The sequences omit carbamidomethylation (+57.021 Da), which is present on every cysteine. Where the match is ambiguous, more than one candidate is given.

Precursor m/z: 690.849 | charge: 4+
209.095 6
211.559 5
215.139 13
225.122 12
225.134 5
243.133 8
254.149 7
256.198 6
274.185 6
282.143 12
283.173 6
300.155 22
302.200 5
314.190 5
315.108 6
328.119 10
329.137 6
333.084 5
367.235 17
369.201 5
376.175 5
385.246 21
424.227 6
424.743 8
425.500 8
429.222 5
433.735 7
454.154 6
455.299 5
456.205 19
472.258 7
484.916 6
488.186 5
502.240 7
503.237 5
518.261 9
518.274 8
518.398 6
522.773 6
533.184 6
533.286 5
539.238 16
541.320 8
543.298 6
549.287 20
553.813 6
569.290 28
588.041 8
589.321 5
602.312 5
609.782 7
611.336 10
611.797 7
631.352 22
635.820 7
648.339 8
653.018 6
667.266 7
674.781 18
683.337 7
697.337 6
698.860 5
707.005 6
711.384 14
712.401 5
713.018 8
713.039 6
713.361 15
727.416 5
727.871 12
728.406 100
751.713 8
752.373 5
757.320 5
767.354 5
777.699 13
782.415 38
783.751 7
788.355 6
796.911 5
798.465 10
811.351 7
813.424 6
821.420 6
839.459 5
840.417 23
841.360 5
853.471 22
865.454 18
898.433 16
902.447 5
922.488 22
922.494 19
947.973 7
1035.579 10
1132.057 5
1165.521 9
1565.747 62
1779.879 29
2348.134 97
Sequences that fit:
1. ELGIPDDKLNVN(+0.98)GGACALGHPIGASGAR	moderate
2. ELGIPDDKLN(+0.98)VNGGACALGHPIGASGAR	very weak
Taxon: Caulobacter vibrioides
Interpreted peaks under the best match:
518.274 y6
631.352 y7
728.406 y8
865.454 y9
922.488 y10
1035.579 y11
553.813 y12 2+
1779.879 y19
2348.134 y24
243.133 b2
300.155 b3
711.384 y8-NH3
424.227 y9-H2O 2+
225.122 b2-H2O
282.143 b3-H2O
215.139 a2
455.299 int KLNV
569.290 int PDDKL
683.337 int PDDKLN

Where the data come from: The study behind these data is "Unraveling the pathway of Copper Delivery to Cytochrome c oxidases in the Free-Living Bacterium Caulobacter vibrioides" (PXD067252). The sample was obtained from Caulobacter vibrioides NA1000. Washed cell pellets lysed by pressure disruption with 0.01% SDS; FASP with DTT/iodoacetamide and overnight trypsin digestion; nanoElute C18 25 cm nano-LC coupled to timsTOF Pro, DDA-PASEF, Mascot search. Conditions of this sample: strain: NA1000; material: whole cells. Digest: trypsin. Acquisition instrument: timsTOF Pro.